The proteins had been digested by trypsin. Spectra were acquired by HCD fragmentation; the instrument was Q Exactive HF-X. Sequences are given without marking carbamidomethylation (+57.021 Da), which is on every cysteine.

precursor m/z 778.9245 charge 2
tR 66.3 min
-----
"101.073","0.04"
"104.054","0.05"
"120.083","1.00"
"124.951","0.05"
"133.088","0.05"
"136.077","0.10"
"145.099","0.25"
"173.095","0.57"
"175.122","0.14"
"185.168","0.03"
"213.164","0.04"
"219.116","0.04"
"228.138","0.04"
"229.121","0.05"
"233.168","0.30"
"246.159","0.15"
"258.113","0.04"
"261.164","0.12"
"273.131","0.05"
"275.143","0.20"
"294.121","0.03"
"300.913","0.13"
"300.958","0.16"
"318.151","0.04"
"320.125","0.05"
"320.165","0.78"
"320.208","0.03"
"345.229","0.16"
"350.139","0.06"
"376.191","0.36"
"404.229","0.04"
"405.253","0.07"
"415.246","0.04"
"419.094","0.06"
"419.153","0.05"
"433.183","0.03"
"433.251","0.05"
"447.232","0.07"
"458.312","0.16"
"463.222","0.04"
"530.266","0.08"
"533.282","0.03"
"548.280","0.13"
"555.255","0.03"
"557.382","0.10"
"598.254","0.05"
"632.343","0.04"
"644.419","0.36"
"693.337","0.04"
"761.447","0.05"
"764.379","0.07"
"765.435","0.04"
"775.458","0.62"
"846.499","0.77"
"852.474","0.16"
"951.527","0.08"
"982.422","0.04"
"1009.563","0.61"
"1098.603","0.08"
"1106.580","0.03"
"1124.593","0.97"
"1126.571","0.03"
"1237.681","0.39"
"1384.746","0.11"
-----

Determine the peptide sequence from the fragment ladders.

In neutral form, the 2+ precursor at m/z 778.9245 has a mass of 1555.834 Da.

In the y series, reading runs from the C-terminus and begins at water plus a proton (19.018):
y1 175.122: +156.104 = R
y2 246.159: +71.037 = A
y3 345.229: +99.070 = V
y4 458.312: +113.083 = L/I
y5 557.382: +99.070 = V
y6 644.419: +87.037 = S
y7 775.458: +131.039 = M
y8 846.499: +71.041 = A
y9 1009.563: +163.064 = Y
y10 1124.593: +115.030 = D
y11 1237.681: +113.088 = L/I
y12 1384.746: +147.065 = F
Gap between the last y ion and the whole peptide (MH+): 172.10 = a gap that may be A + T (this step gives no order)

Start at 1.007 (a proton) and follow the b series from the N-terminus:
b2 173.095: +172.088 = a gap that may be A + T (this step gives no order)
b3 320.165: +147.070 = F
b4 433.251: +113.086 = L/I
b5 548.280: +115.029 = D

The steps fix [172.088]FLDYAMSVLVAR, where a mass stands for residues that they leave open. Read L as L or I.

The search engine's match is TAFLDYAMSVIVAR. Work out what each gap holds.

172.088 = TA (calculated 172.085)
Calculated mass 1555.807 Da; observed 1555.834 Da.

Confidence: 99%
What each peak is: 175.122 -> y1, 246.159 -> y2, 345.229 -> y3, 458.312 -> y4, 557.382 -> y5, 644.419 -> y6, 775.458 -> y7, 846.499 -> y8, 1009.563 -> y9, 1124.593 -> y10, 1237.681 -> y11, 1384.746 -> y12, 173.095 -> b2, 320.165 -> b3, 433.251 -> b4, 548.280 -> b5, 1106.580 -> y10-18, 530.266 -> b5-18, 693.337 -> b6-18, 764.379 -> b7-18, 145.099 -> a2, 405.253 -> a4, 185.168 -> VI-28 internal, 213.164 -> VI internal, 219.116 -> AF internal, 229.121 -> LD internal, 233.168 -> FL-28 internal, 261.164 -> FL internal, 318.151 -> MSV internal, 350.139 -> DYA internal, 376.191 -> FLD internal, 447.232 -> AFLD internal, 463.222 -> LDYA internal, 104.054 -> immonium M, 120.083 -> immonium F, 136.077 -> immonium Y